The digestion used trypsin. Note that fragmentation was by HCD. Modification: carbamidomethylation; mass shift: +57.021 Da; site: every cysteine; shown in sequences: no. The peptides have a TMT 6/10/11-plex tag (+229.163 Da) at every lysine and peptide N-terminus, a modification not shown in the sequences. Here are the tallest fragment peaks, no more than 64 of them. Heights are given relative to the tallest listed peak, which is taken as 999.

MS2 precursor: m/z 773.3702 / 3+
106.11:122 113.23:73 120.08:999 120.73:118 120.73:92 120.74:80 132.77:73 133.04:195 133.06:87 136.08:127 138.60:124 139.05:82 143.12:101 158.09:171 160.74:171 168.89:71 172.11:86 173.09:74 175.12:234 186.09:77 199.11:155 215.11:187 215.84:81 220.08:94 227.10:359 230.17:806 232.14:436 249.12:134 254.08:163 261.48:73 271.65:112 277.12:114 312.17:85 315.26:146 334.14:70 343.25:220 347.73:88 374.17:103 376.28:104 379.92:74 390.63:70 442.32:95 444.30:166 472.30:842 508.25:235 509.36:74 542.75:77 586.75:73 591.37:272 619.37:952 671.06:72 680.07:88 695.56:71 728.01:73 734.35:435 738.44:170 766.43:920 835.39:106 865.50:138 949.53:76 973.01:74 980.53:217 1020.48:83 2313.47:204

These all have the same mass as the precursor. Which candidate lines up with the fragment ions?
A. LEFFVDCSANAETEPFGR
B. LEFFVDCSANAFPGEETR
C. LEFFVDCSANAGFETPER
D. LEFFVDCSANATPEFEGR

Answer: D

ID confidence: confident, 99%
Peak annotations: 120.08 -> imm. F; 133.04 -> imm. C(cam); 158.09 -> y_1-17; 173.09 -> internal-AT; 175.12 -> y_1; 186.09 -> internal-AN; 199.11 -> internal-TP; 215.11 -> y_2-17; 227.10 -> internal-PE; 230.17 -> tag ion; 232.14 -> y_2; 249.12 -> internal-EF-28; 277.12 -> internal-EF; 315.26 -> a_1; 334.14 -> internal-FEG; 343.25 -> b_1; 374.17 -> internal-PEF; 444.30 -> a_2; 472.30 -> b_2; 508.25 -> y_4; 591.37 -> a_3; 619.37 -> b_3; 734.35 -> y_6; 738.44 -> a_4; 766.43 -> b_4; 835.39 -> y_7; 865.50 -> b_5; 980.53 -> b_6; 1020.48 -> y_9